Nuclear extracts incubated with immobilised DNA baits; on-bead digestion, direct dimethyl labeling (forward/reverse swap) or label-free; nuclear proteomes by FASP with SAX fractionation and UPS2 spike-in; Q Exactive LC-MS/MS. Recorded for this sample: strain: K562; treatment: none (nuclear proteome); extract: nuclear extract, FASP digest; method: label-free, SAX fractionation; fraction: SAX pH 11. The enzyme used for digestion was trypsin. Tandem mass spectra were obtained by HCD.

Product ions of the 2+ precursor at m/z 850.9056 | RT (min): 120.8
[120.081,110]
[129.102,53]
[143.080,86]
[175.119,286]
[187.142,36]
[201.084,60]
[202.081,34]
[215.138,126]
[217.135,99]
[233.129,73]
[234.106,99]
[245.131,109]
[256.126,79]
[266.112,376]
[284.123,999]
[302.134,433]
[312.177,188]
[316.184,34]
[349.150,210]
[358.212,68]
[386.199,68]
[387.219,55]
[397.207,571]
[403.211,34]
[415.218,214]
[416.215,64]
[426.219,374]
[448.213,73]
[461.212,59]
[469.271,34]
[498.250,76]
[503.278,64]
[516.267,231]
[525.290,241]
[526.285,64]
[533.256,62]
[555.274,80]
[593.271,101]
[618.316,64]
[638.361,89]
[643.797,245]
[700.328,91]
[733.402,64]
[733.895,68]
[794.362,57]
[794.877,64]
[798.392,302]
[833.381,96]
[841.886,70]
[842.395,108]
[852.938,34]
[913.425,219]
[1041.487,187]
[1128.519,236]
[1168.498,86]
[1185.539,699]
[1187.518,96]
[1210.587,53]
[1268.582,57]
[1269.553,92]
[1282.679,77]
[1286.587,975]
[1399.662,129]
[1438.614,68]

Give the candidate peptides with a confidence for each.
  [Acetyl]-ASTITGSQDC[Carbamidomethyl]IVNHR | confident

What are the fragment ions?
175.119 y1; 312.177 y2; 426.219 y3; 525.290 y4; 798.392 y6; 913.425 y7; 1041.487 y8; 1128.519 y9; 1185.539 y10; 593.271 y10++; 1286.587 y11; 643.797 y11++; 1399.662 y12; 201.084 b2; 302.134 b3; 415.218 b4; 516.267 b5; 448.213 y7-H2O++; 1168.498 y10-NH3; 1268.582 y11-H2O; 1269.553 y11-NH3; 284.123 b3-H2O; 397.207 b4-H2O; 498.250 b5-H2O; 555.274 b6-H2O; 841.886 parent-H2O++; 842.395 parent-NH3++; 187.142 TI-CO internal; 215.138 TI internal; 316.184 TIT internal